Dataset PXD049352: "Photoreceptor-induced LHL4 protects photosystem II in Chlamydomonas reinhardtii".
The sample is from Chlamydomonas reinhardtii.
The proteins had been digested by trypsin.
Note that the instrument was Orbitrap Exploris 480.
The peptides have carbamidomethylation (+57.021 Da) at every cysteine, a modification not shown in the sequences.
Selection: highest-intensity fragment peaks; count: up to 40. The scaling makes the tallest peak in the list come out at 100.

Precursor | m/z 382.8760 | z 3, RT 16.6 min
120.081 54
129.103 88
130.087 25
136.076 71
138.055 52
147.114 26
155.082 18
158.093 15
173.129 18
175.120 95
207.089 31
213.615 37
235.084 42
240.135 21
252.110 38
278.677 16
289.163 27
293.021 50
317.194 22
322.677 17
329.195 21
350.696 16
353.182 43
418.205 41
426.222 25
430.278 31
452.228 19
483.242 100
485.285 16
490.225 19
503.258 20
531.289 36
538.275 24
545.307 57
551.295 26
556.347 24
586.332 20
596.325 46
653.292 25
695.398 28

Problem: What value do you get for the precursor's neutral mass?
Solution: Applying (m/z − 1.00728) × 3 yields 1145.606 Da.

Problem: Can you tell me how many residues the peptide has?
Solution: The peptide is 10 residues long.

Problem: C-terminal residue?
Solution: That is arginine (R).

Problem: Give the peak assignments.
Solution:
175.120 y1 +R
289.163 y2 +N
426.222 y3 +H
213.615 y3 2+
483.242 y4 +G
596.325 y5 +L
695.398 y6 +V
252.110 b2 +NH
452.228 b4 +TV
551.295 b5 +V
158.093 y1-NH3
235.084 b2-NH3

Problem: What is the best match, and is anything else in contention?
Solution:
1. NHTVVLGHNR: 0.99

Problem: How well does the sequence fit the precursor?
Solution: Error +0.7 ppm vs. calculated m/z 382.8757.